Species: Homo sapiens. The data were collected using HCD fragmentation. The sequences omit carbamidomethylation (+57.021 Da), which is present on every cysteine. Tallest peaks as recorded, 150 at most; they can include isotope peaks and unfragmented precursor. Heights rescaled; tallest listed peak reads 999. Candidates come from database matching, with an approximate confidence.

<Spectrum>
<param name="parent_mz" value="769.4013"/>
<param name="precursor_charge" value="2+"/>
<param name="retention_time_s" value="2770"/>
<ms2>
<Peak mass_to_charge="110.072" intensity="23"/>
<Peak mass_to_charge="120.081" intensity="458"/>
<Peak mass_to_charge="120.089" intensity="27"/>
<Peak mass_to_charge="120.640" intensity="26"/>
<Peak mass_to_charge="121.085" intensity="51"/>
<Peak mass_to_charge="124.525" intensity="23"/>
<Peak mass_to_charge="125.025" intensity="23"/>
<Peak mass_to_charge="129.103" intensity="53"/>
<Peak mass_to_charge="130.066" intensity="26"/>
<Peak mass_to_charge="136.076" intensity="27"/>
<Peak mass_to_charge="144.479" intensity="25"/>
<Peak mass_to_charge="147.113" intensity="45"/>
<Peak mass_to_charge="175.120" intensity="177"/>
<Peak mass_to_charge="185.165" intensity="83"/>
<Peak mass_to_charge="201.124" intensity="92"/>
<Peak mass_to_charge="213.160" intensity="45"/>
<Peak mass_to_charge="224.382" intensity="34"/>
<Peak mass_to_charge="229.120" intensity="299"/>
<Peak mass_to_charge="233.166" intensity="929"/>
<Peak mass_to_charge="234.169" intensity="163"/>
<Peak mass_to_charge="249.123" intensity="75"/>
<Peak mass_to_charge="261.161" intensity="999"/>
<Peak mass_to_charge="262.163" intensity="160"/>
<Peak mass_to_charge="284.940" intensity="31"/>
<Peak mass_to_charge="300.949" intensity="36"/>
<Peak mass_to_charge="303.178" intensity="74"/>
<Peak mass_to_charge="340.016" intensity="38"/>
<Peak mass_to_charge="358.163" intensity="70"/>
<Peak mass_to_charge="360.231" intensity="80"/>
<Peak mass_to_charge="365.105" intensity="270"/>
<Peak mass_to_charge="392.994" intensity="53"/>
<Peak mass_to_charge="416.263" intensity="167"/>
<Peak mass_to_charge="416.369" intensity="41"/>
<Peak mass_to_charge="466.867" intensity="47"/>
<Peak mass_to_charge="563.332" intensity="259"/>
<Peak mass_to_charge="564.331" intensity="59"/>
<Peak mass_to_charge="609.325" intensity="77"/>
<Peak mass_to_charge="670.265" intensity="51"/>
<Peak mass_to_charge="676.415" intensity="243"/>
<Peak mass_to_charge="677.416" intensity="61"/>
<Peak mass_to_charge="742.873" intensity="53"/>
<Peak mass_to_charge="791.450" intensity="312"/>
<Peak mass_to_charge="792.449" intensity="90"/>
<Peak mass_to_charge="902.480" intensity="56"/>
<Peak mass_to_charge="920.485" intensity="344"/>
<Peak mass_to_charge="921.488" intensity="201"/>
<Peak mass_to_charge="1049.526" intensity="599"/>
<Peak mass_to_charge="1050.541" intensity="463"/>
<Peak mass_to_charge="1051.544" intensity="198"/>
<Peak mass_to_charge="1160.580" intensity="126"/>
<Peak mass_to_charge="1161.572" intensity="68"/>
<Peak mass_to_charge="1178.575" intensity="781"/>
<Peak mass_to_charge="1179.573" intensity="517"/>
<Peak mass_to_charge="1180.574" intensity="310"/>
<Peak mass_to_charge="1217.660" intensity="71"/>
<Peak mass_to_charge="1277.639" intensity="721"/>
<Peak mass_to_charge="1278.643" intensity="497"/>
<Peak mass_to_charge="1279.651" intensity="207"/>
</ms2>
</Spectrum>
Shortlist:
- FLVEEEDLFLQR - 0.99
Molecular formula: C71H108N16O22
Theoretical neutral mass: 1536.7824 Da
Precursor mass error: +3.7 ppm
Explained intensity: 82%
Backbone bonds with an ion: 10 of 11
Protein's organism: Homo sapiens
Residues the ladder does not order: F1-L2
Fragment ions: {"261.161": "b2+", "233.166": "a2+", "1178.575": "y9+", "1277.639": "y10+", "1049.526": "y8+", "1179.573": "y9+ isotope", "1278.643": "y10+ isotope", "120.081": "F immonium", "920.485": "y7+", "791.450": "y6+", "1180.574": "y9+ 2nd isotope", "229.120": "internal VE", "563.332": "y4+", "676.415": "y5+", "1279.651": "y10+ 2nd isotope", "921.488": "y7+ isotope", "175.120": "y1+", "416.263": "y3+", "234.169": "a2+ isotope", "262.163": "b2+ isotope", "201.124": "internal VE-CO", "792.449": "y6+ isotope", "185.165": "internal LV-CO", "360.231": "b3+", "303.178": "y2+", "358.163": "internal VEE", "677.416": "y5+ isotope", "564.331": "y4+ isotope", "902.480": "y7-H2O+", "121.085": "F immonium isotope", "213.160": "internal LV"}